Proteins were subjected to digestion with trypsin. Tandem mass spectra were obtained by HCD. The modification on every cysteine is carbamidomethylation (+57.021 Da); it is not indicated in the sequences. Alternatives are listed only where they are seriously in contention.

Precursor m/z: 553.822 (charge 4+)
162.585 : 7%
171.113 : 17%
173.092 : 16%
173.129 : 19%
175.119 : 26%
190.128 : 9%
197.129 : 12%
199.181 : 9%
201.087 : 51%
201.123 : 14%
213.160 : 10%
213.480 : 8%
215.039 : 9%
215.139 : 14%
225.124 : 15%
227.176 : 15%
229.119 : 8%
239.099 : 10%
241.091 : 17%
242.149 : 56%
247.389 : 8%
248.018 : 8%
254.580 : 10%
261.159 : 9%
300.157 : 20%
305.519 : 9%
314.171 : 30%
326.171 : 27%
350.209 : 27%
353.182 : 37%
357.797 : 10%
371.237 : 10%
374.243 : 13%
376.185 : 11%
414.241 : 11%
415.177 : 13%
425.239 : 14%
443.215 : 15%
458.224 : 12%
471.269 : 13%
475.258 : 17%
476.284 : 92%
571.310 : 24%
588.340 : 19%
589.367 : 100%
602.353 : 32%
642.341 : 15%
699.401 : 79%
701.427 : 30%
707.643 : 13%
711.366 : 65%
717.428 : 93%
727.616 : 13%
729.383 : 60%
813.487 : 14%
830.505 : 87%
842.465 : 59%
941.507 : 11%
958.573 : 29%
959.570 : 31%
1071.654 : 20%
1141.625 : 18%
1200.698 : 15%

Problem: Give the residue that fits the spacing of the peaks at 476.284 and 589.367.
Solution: That is a gap of 113.083, so it matches leucine or isoleucine (L/I) (residue mass 113.084).

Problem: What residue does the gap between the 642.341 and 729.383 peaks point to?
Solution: The separation is 87.042, consistent with serine (S) at residue mass 87.032.

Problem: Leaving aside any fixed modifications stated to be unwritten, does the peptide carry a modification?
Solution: No.

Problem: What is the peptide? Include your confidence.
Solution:
1. KVDDLASLVAELQLQLSTLR (prob. 0.99)

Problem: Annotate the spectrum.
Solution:
m/z 175.12: y1
m/z 476.28: y4
m/z 589.37: y5
m/z 717.43: y6
m/z 830.51: y7
m/z 958.57: y8
m/z 1071.65: y9
m/z 1200.70: y10
m/z 458.22: b4
m/z 571.31: b5
m/z 642.34: b6
m/z 729.38: b7
m/z 842.47: b8
m/z 471.27: b9²⁺
m/z 1141.63: b11
m/z 371.24: y3-H2O
m/z 350.21: y6-H2O²⁺
m/z 813.49: y7-NH3
m/z 326.17: b3-NH3
m/z 711.37: b7-H2O
m/z 171.11: int(VA)
m/z 173.09: int(AE-CO)
m/z 173.13: int(SL-CO)
m/z 197.13: int(TL-H2O)
m/z 201.09: int(AE)
m/z 201.12: int(SL)
m/z 213.16: int(LV)
m/z 215.14: int(TL)
m/z 229.12: int(DL)
m/z 242.15: int(LQ)
m/z 300.16: int(DLA)
m/z 314.17: int(AEL)
m/z 443.22: int(VDDL)
m/z 959.57: y8 13C

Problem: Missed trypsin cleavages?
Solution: It contains 1, located after K1.